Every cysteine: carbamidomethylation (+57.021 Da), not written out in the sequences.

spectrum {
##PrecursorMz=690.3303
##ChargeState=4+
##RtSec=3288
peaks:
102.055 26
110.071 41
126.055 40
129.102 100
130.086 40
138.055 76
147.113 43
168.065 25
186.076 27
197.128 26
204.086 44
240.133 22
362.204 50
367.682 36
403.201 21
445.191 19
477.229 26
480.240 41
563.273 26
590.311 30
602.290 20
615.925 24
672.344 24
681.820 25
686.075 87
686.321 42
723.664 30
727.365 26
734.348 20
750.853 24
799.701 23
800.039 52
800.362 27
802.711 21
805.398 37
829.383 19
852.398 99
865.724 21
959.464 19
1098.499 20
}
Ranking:
  [Gln->pyro-Glu]-QLESHRAPGPSTCQKENQHLDSQK [good]
Modified residues: cyclisation to pyroglutamate on the N-terminus
Molecular formula: C113H180N38O41S
Calculated monoisotopic mass: 2757.2889 Da
Precursor error: +1.2 ppm
Backbone bonds with an ion: 9 of 23
Residues whose order the peaks leave open: Q1-R6, P8-G9, P10-K15, E16-Q18, S22-Q23
Fragment annotation:
- immonium E, 102.055
- immonium H, 110.071
- y1-H2O+, 129.102
- y1-NH3+, 130.086
- y1+, 147.113
- a2+, 197.128
- y3+, 362.204
- b6++, 367.682
- b7++, 403.201
- y4+, 477.229
- b9++, 480.240
- b11-H2O++, 563.273
- y5+, 590.311
- p-NH3++++, 686.075
- p-NH3++++ iso1, 686.321
- b19+++, 723.664
- y6+, 727.365
- b6+, 734.348
- b21+++, 799.701
- b21+++ iso1, 800.039
- b7+, 805.398
- b9+, 959.464
- y9+, 1098.499

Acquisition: Taxonomy: Homo sapiens. Sample details: material: ejaculated spermatozoa. Digestion of the proteins employed trypsin. These are HCD spectra.